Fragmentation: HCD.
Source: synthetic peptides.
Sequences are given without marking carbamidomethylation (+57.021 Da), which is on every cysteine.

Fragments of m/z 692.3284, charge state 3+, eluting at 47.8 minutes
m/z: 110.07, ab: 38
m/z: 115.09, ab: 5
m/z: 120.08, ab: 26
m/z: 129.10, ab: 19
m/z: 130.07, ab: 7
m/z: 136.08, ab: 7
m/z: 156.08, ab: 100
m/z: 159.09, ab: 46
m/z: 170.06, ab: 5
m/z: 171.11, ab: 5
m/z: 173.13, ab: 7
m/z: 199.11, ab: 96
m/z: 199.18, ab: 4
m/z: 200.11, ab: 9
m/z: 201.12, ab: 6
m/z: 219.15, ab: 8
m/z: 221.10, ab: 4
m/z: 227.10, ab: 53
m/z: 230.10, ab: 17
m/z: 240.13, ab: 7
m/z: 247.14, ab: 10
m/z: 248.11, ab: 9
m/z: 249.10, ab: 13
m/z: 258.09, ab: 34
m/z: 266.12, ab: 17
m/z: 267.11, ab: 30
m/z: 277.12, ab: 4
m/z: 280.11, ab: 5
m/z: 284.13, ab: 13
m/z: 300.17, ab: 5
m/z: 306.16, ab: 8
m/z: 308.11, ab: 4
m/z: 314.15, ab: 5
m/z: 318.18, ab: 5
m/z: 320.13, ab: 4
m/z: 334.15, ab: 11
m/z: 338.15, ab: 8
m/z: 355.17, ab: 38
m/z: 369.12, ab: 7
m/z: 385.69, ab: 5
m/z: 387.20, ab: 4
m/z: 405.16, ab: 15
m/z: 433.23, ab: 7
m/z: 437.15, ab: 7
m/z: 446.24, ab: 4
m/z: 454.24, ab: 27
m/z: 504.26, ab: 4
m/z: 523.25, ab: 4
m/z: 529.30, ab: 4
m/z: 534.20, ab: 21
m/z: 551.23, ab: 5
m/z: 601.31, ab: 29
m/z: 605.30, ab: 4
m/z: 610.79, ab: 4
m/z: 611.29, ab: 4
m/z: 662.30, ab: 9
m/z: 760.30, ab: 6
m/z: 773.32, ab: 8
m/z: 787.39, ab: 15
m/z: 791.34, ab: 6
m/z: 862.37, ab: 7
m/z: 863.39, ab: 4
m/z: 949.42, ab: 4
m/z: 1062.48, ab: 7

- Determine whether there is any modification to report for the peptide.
  Negative.

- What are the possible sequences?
  * PEPCFEKEASLWFVAQH 0.99

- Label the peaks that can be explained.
  156.08 y1, 199.11 a2, 227.10 b2, 159.09 Imm-W, 355.17 y3, 110.07 Imm-H, 258.09 internal PC, 267.11 y2-NH3, 601.31 y5, 454.24 y4, 120.08 Imm-F, 266.12 y2-H2O, 230.10 internal PC-CO, 405.16 internal PCF, 787.39 y6, 284.13 y2, 334.15 internal WF, 247.14 internal FV, 662.30 internal PCFEK, 338.15 y3-NH3, 219.15 internal FV-CO, 306.16 internal WF-CO, 437.15 internal CFE, 173.13 internal SL-CO, 433.23 internal WFV, 760.30 b6, 201.12 internal SL, 791.34 internal PCFEKE, 280.11 internal CF-CO, 318.18 internal FVA, 300.17 internal LW, 385.69 y6-NH3++, 171.11 internal VA, 504.26 internal WFVA, 387.20 internal SLW, 308.11 internal CF, 446.24 internal FVAQ, 277.12 internal FE

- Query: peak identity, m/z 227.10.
  For m/z 227.10, the assignment is b2: the first 2 residues (PE), charge 1+.

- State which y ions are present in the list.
  y1, y2, y3, y4, y5 and y6.

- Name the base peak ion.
  For m/z 156.08, the assignment is y1: the last residue (H), charge 1+.

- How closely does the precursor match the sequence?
  The calculated m/z is 692.3279, so the error is +0.7 ppm.